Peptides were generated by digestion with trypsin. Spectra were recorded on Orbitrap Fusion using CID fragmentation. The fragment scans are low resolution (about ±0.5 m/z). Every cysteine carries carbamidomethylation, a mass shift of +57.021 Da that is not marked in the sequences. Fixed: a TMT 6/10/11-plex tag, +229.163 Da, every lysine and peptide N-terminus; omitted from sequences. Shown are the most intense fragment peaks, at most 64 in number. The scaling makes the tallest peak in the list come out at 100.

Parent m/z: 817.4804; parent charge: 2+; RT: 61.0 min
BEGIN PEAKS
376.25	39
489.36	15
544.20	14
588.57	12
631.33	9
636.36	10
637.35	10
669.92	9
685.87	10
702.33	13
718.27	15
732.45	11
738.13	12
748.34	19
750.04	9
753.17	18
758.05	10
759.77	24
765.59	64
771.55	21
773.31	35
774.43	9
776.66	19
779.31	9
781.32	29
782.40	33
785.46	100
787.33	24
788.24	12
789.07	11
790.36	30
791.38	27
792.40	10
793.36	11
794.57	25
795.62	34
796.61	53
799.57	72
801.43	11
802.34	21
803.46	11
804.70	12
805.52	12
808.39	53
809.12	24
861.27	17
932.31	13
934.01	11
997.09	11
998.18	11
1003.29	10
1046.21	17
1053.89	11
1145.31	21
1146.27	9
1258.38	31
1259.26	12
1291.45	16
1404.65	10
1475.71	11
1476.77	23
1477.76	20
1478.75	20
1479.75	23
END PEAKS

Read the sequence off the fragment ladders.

Precursor: m/z 817.4804; charge: 2+; neutral mass: 1632.946 Da.

y series, read from the C-terminus, starting from water plus a proton (19.018):
y1 376.25: +357.23 = K(+229.16)
y2 489.36: +113.11 = L/I
y4 702.33: +212.97 = possibly G + R, or N + V
y5 773.31: +70.98 = A
y7 1003.29: +229.98 = possibly D + D, or E + T, or M + V
y ion 1291.45: +288.16 = possibly C(+57.02) + Q
From the final y ion to the full peptide (MH+): 342.50 = L/I with the terminal +229.16

b ions read from the N-terminal end; the starting point is a proton (1.007):
b ion 544.20: +543.19 = possibly Q + W, after taking off the terminal +229.16
b ion 631.33: +87.13 = S
b ion 861.27: +229.94 = possibly D + D, or E + T, or M + V
b ion 932.31: +71.04 = A
b ion 1046.21: +113.90 = N
b ion 1145.31: +99.10 = V
b ion 1258.38: +113.07 = L/I
The last b ion falls 357.56 short of MH+ minus water, which corresponds to K(+229.16)

b 544.20 plus y 1291.45 differs from the neutral mass plus two protons by 200.69 = possibly N + S

These steps get as far as L<200.69>S<229.94>ANVLK, leaving the gaps open. Leu and Ile weigh the same, so both are written L.

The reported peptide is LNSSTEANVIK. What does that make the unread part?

200.69 Da is NS, whose residues add up to 201.075.
229.94 Da is TE, whose residues add up to 230.090.
Peptide mass: 1632.945 Da (calculated).

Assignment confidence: 99%
Annotated peaks:
y1 376.25
y2 489.36
y4 702.33
y5 773.31
y7 1003.29
y10 1291.45
b3 544.20
b4 631.33
b6 861.27
b7 932.31
b8 1046.21
b9 1145.31
b10 1258.38
parent-H2O²⁺ 808.39
y5 M+1 774.43
b9 M+1 1146.27
b10 M+1 1259.26